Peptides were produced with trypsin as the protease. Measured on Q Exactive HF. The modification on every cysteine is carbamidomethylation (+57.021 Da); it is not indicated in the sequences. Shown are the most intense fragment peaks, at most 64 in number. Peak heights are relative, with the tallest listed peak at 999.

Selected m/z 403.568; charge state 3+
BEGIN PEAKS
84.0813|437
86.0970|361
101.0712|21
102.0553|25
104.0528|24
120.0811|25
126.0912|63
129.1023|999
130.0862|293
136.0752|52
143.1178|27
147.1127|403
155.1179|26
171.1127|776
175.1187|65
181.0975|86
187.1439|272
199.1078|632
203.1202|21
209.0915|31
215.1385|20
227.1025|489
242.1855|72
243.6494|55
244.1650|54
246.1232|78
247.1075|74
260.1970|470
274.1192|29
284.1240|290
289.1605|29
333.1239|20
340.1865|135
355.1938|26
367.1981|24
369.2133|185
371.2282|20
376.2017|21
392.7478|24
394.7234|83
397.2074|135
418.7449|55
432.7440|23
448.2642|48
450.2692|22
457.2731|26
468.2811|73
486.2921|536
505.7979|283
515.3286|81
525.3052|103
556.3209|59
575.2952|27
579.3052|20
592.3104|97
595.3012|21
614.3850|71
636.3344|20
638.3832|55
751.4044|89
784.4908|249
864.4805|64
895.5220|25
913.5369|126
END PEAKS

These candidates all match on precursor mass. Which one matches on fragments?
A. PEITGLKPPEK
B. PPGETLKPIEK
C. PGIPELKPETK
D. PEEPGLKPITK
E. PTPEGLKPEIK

Chosen: E (PTPEGLKPEIK). The b and y ion matches total 5 for A, 6 for B, 2 for C, 5 for D and 12 for E.

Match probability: 99%
Annotation: [(84.0813, "imm K-NH3"), (86.0970, "imm L/I"), (102.0553, "imm E"), (129.1023, "y1-H2O"), (130.0862, "y1-NH3"), (147.1127, "y1"), (171.1127, "a2"), (181.0975, "b2-H2O"), (199.1078, "b2"), (209.0915, "int PE-H2O"), (227.1025, "int PE"), (242.1855, "y2-H2O"), (243.6494, "y4(2+)"), (260.1970, "y2"), (284.1240, "int PEG"), (340.1865, "int PEI"), (371.2282, "y3-H2O"), (392.7478, "y7(2+)"), (397.2074, "int PEGL"), (448.2642, "y8-H2O(2+)"), (457.2731, "y8(2+)"), (468.2811, "y4-H2O"), (486.2921, "y4"), (505.7979, "y9(2+)"), (525.3052, "int PEGLK"), (556.3209, "y10(2+)"), (614.3850, "y5"), (784.4908, "y7"), (895.5220, "y8-H2O"), (913.5369, "y8")]